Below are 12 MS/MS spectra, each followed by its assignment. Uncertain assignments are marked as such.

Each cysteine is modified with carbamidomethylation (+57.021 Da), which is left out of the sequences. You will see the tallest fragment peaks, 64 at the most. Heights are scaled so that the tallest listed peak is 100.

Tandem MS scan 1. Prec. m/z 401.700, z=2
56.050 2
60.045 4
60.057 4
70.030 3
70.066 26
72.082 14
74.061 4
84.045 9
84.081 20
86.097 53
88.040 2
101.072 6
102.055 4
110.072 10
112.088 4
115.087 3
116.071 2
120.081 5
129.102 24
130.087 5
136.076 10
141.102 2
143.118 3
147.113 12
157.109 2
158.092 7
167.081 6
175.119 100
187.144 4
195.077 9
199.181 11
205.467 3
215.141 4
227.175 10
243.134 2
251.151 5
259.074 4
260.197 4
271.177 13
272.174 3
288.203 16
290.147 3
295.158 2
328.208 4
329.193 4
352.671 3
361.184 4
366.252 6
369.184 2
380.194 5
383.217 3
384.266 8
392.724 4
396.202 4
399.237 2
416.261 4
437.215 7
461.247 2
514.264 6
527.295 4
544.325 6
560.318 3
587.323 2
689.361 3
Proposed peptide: unknown
Observed mass: 801.385 Da

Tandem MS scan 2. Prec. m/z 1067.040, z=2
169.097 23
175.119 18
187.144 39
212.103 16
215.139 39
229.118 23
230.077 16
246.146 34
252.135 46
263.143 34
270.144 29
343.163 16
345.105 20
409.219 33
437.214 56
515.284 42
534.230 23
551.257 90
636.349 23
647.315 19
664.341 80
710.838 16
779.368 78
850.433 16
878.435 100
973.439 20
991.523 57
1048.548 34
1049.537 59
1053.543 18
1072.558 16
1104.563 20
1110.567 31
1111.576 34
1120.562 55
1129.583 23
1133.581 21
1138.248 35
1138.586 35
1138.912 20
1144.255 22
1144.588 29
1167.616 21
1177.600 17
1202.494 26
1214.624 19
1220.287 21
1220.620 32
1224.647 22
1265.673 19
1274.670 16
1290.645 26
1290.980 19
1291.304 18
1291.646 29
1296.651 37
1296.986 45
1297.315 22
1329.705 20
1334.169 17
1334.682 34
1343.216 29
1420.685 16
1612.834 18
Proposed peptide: unidentified
Observed mass: 2132.065 Da

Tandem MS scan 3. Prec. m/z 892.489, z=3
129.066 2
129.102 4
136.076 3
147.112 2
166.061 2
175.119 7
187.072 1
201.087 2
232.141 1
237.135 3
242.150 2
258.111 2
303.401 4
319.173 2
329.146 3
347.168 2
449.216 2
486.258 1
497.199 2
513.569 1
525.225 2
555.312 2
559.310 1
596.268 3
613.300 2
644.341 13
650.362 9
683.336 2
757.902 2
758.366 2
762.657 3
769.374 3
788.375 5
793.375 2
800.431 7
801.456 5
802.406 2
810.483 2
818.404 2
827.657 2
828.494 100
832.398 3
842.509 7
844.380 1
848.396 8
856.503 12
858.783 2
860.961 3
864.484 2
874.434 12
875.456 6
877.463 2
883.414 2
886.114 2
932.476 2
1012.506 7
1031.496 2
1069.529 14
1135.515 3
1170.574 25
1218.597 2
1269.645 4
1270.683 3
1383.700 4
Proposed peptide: unknown
Observed mass: 2674.445 Da

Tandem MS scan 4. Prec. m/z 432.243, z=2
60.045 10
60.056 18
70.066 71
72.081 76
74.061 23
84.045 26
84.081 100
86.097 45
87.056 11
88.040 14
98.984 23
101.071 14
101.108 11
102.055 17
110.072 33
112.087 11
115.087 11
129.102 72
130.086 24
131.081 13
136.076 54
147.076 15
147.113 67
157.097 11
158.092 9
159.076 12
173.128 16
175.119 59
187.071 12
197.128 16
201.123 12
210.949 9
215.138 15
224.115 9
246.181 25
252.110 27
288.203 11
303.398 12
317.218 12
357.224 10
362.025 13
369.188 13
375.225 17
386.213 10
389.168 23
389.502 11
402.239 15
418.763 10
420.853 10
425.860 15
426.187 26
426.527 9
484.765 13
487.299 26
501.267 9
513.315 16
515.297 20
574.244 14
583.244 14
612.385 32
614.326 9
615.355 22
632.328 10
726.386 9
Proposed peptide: unknown
Observed mass: 862.471 Da

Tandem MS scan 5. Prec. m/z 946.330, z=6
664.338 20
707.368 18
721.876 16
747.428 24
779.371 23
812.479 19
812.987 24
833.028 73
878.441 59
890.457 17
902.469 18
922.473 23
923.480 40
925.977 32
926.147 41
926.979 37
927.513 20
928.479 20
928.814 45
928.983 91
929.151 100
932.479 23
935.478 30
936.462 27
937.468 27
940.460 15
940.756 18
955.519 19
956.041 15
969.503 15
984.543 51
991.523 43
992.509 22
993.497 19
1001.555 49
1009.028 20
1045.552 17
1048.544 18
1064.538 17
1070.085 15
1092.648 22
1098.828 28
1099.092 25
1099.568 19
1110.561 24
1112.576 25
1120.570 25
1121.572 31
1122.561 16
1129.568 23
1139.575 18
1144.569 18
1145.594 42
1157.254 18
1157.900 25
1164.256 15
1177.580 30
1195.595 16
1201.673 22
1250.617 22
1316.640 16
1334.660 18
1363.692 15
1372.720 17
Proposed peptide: unknown
Observed mass: 5671.936 Da

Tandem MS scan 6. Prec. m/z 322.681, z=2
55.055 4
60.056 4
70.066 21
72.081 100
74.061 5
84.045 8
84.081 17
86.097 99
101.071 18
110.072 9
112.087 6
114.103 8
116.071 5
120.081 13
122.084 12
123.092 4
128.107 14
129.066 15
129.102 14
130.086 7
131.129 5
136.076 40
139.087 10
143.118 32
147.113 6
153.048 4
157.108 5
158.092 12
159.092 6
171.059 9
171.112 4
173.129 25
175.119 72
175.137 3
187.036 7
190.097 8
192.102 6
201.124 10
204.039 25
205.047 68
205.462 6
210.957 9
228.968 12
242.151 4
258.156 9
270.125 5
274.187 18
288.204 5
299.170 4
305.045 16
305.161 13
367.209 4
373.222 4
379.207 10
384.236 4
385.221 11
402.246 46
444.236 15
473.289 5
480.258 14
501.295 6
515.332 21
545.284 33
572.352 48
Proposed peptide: unknown
Observed mass: 643.347 Da

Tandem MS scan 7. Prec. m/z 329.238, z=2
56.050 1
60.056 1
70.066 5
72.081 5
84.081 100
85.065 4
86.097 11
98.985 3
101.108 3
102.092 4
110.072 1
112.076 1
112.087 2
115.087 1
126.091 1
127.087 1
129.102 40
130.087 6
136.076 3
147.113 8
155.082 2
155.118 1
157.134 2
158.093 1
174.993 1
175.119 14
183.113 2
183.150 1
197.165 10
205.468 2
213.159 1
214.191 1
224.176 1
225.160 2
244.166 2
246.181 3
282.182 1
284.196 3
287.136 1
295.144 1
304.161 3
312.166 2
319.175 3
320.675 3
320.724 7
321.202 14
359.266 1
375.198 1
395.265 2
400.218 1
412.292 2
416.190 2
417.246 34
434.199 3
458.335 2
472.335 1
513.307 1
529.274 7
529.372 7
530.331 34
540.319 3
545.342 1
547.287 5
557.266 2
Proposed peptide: unidentified
Observed mass: 656.461 Da

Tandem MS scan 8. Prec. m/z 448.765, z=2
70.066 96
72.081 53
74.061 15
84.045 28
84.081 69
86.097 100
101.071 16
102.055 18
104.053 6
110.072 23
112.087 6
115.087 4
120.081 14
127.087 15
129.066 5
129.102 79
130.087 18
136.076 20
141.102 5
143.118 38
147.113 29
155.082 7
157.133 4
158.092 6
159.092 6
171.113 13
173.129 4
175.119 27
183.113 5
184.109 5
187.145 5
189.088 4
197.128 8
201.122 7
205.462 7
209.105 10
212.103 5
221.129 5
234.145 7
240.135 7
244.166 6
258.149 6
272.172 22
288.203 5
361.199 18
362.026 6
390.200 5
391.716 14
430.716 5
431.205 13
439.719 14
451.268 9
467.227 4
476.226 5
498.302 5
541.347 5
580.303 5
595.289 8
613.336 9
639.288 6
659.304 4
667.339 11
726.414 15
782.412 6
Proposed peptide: AVIDHTIK
Confidence: 65%
Other possibilities: another sequence or form, 35%
Observed mass: 895.515 Da
Labelled peaks: y1 at 147.113 | y4 at 498.302 | y5 at 613.336 | y6 at 726.414 | b2 at 171.113 | y1-H2O at 129.102 | y1-NH3 at 130.087 | a2 at 143.118 | int(IDHT) at 467.227 | imm(V) at 72.081 | imm(T) at 74.061 | imm(K-NH3) at 84.081 | imm(L/I) at 86.097 | imm(H) at 110.072

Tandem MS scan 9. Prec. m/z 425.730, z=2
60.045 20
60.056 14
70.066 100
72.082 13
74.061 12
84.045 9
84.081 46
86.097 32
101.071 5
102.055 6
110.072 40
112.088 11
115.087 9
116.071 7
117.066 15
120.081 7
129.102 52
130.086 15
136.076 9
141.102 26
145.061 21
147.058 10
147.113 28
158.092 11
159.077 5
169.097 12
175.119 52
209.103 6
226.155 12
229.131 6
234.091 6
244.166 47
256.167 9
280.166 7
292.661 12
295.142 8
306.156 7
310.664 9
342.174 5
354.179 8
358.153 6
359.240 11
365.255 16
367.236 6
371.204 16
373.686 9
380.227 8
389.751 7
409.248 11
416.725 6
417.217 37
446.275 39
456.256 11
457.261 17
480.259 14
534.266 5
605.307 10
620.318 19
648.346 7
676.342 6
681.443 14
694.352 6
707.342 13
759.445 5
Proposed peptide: RVDYAAR
Confidence: 60%
Other possibilities: another sequence or form, 40%
Observed mass: 849.445 Da
Labelled peaks: y1 at 175.119 | y4 at 480.259 | y6 at 694.352 | b3 at 371.204 | b4 at 534.266 | b5 at 605.307 | b6 at 676.342 | y1-NH3 at 158.092 | y2-NH3 at 229.131 | b3-NH3 at 354.179 | a6 at 648.346 | prec-H2O^2 at 416.725 | prec-NH3^2 at 417.217 | imm(V) at 72.082 | imm(R-NH3) at 112.088 | imm(Y) at 136.076

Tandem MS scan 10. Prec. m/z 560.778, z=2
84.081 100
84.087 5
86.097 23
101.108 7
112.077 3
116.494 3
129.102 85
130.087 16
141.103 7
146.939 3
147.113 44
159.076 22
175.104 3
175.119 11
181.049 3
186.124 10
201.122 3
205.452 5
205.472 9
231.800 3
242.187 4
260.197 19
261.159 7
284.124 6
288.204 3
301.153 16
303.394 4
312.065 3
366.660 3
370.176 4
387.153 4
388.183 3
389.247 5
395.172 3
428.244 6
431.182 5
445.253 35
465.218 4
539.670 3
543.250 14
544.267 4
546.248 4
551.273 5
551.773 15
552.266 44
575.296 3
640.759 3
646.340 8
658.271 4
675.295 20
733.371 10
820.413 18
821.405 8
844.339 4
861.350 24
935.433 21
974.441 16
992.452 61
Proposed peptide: none found
Observed mass: 1119.541 Da

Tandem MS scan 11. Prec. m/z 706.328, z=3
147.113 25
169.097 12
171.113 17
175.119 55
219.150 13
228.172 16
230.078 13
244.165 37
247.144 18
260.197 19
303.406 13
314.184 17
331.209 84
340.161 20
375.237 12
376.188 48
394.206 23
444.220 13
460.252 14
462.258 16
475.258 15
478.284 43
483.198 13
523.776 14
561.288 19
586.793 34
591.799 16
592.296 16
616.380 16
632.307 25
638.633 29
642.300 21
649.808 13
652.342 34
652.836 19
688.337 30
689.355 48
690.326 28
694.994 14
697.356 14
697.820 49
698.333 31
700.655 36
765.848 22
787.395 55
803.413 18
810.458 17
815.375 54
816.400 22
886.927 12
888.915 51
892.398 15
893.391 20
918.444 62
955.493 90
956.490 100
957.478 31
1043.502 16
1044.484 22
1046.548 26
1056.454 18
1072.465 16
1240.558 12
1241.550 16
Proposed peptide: no peptide assigned
Observed mass: 2115.962 Da

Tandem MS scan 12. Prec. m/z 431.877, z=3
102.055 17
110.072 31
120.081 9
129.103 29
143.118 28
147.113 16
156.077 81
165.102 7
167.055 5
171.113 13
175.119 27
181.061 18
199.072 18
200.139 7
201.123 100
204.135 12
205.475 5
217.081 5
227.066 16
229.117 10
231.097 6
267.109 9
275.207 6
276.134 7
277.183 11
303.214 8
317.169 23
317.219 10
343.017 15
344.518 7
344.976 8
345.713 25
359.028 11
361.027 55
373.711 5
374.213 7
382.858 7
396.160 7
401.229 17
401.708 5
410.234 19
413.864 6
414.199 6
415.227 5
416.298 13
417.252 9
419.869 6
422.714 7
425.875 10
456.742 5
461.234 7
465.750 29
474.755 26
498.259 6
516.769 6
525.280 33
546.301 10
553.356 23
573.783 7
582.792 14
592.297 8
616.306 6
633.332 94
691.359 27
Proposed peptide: none found
Observed mass: 1292.609 Da

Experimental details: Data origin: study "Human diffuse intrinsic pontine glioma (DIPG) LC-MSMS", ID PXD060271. Origin (species): Homo sapiens. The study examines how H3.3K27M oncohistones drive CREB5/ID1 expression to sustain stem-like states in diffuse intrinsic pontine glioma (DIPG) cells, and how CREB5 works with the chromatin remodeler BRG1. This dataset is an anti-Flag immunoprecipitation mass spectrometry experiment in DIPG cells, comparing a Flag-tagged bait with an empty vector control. For digestion, trypsin was used. The peptide ions were fragmented by HCD; the mass spectrometer was Q Exactive HF.